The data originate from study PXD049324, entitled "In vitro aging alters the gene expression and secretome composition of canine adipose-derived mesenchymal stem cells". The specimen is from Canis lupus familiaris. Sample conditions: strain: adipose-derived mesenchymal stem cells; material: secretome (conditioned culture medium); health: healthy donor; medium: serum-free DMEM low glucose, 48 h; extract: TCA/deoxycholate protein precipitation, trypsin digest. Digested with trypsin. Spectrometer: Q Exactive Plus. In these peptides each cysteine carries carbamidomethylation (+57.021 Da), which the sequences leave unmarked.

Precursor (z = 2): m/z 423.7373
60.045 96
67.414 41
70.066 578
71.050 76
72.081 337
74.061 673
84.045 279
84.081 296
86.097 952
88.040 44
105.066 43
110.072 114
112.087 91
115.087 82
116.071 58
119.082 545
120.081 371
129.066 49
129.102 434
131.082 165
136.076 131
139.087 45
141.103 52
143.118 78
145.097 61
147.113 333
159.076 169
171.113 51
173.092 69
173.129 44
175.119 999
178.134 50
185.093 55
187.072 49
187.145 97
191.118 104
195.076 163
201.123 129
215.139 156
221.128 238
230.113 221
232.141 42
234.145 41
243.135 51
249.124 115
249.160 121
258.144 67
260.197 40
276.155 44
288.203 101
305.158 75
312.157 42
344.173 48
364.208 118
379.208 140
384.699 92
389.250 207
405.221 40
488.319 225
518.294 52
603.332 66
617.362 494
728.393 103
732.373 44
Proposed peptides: {"TQEVTLR": "high"}
Modified residues: none | Chemical formula: C35H63N11O13 | Precursor error: -0.7 ppm | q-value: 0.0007
Ion assignments: 72.08 [immonium V]; 74.06 [a1]; 84.05 [immonium E-H2O]; 86.10 [immonium L/I]; 112.09 [immonium R-NH3]; 173.13 [int VT-CO]; 175.12 [y1]; 187.15 [int TL-CO]; 201.12 [int VT]; 215.14 [int TL]; 230.11 [b2]; 288.20 [y2]; 364.21 [y6-H2O++]; 389.25 [y3]; 488.32 [y4]; 617.36 [y5]; 728.39 [y6-NH3]